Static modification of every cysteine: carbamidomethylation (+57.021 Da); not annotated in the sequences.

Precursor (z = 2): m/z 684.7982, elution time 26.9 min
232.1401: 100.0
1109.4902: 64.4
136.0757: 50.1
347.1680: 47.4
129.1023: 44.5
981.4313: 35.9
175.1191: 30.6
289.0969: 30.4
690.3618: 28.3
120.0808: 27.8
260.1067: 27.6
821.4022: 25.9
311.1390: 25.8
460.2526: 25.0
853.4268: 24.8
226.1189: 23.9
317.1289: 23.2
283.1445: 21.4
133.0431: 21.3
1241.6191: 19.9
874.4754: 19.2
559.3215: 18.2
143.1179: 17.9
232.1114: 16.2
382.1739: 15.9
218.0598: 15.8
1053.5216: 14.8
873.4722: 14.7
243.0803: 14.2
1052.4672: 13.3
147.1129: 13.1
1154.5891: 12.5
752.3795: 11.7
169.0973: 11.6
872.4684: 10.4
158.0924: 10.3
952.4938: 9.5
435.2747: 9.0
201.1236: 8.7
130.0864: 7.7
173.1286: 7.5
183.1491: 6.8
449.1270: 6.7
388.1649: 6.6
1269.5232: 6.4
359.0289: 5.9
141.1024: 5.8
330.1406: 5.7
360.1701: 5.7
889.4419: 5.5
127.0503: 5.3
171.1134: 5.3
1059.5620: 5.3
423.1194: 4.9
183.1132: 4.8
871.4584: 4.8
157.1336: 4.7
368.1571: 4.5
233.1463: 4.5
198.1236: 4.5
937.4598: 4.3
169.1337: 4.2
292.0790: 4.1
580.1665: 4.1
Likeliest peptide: VCGACMMVIN[Deamidated]GR (0.99)
Mass error: +0.0 ppm
Intensity explained: 53%
Backbone bonds with an ion: 11 of 11
Measured neutral mass: 1367.582 Da
Annotated peaks:
232.1401: 100.0 (y2)
1109.4902: 64.4 (y10)
136.0757: 50.1 (unassigned)
347.1680: 47.4 (y3)
129.1023: 44.5 (unassigned)
981.4313: 35.9 (y8)
175.1191: 30.6 (y1)
289.0969: 30.4 (internal CGA)
690.3618: 28.3 (y6)
120.0808: 27.8 (unassigned)
260.1067: 27.6 (b2)
821.4022: 25.9 (y7)
311.1390: 25.8 (unassigned)
460.2526: 25.0 (y4)
853.4268: 24.8 (unassigned)
226.1189: 23.9 (unassigned)
317.1289: 23.2 (b3)
283.1445: 21.4 (unassigned)
133.0431: 21.3 (C(cam) immonium)
1241.6191: 19.9 (unassigned)
874.4754: 19.2 (unassigned)
559.3215: 18.2 (y5)
143.1179: 17.9 (unassigned)
232.1114: 16.2 (a2)
382.1739: 15.9 (unassigned)
218.0598: 15.8 (internal CG)
1053.5216: 14.8 (unassigned)
873.4722: 14.7 (unassigned)
243.0803: 14.2 (unassigned)
1052.4672: 13.3 (y9)
147.1129: 13.1 (unassigned)
1154.5891: 12.5 (unassigned)
752.3795: 11.7 (unassigned)
169.0973: 11.6 (unassigned)
872.4684: 10.4 (unassigned)
158.0924: 10.3 (y1-NH3)
952.4938: 9.5 (unassigned)
435.2747: 9.0 (unassigned)
201.1236: 8.7 (unassigned)
130.0864: 7.7 (unassigned)
173.1286: 7.5 (unassigned)
183.1491: 6.8 (unassigned)
449.1270: 6.7 (internal CGAC)
388.1649: 6.6 (b4)
1269.5232: 6.4 (y11)
359.0289: 5.9 (unassigned)
141.1024: 5.8 (unassigned)
330.1406: 5.7 (y3-NH3)
360.1701: 5.7 (a4)
889.4419: 5.5 (unassigned)
127.0503: 5.3 (unassigned)
171.1134: 5.3 (unassigned)
1059.5620: 5.3 (unassigned)
423.1194: 4.9 (internal CMM)
183.1132: 4.8 (unassigned)
871.4584: 4.8 (unassigned)
157.1336: 4.7 (unassigned)
368.1571: 4.5 (unassigned)
233.1463: 4.5 (y2 iso1)
198.1236: 4.5 (unassigned)
937.4598: 4.3 (unassigned)
169.1337: 4.2 (unassigned)
292.0790: 4.1 (internal CM)
580.1665: 4.1 (unassigned)

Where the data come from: Proteolysis was carried out with trypsin. The peptide ions were fragmented by HCD; the mass spectrometer was Q Exactive HF.